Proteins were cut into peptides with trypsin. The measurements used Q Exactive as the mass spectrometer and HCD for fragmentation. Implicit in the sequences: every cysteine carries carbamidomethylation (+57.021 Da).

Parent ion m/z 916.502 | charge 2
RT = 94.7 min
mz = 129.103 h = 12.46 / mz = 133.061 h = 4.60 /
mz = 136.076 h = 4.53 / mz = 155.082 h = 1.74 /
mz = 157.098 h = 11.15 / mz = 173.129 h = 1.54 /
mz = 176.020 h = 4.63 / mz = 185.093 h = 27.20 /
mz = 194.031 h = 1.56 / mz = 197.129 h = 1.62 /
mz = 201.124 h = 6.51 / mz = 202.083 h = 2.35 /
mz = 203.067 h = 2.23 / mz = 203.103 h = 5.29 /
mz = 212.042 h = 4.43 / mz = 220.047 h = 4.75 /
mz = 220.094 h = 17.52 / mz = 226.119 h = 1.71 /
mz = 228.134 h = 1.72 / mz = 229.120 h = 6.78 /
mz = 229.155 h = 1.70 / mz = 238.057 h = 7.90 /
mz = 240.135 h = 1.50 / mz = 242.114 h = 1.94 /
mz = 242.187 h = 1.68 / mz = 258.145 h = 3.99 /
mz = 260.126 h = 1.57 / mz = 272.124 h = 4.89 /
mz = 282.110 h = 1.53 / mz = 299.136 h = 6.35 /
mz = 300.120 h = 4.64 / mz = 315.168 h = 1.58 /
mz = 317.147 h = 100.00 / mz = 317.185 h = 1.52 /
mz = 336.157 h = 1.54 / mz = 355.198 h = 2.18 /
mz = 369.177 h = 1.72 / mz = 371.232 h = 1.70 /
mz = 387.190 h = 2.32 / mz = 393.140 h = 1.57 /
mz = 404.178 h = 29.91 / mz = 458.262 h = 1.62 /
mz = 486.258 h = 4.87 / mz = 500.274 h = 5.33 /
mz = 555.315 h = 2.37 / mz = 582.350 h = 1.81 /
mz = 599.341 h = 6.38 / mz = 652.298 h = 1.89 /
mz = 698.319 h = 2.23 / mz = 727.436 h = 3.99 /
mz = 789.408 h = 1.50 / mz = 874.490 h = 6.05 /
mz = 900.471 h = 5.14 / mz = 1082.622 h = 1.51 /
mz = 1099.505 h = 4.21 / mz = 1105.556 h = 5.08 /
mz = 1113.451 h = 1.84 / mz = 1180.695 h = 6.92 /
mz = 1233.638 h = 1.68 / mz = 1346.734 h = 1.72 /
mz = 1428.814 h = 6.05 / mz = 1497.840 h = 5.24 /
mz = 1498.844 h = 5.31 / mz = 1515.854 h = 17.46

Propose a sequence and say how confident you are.
VETGVLKPGTVVTFSPSN - secure

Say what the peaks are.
[(317.147, "y3"), (404.178, "y4"), (185.093, "int SP"), (220.094, "y2"), (1515.854, "b15"), (129.103, "int GV-CO"), (157.098, "int GV"), (1180.695, "b12"), (229.120, "b2"), (201.124, "a2"), (599.341, "b6"), (299.136, "y3-H2O"), (1428.814, "b14"), (1498.844, "b15-H2O iso1"), (1497.840, "b15-H2O"), (1105.556, "y11"), (272.124, "int SPS"), (486.258, "b5"), (300.120, "y3-NH3"), (133.061, "y1"), (258.145, "int TGV"), (727.436, "b7"), (555.315, "int PGTVVT"), (202.083, "y2-H2O"), (387.190, "b4"), (203.067, "y2-NH3"), (355.198, "int PGTV"), (652.298, "y6"), (155.082, "int PG"), (1346.734, "y13"), (369.177, "b4-H2O"), (371.232, "int TGVL"), (1233.638, "y12"), (242.187, "int LK"), (458.262, "a5"), (336.157, "int TFS"), (240.135, "int TGV-H2O")]

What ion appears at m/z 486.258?
m/z 486.258 = b5; the first 5 residues (VETGV), charge 1+.

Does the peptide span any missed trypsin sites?
No missed cleavages.

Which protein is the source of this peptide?
Elongation factor 1-alpha (NEMVEDRAFT_v1g247215, A7SSW8), residues 273 to 290 (other genes whose proteins hold it: 1).

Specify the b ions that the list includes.
b2, b4, b5, b6, b7, b12, b14 and b15.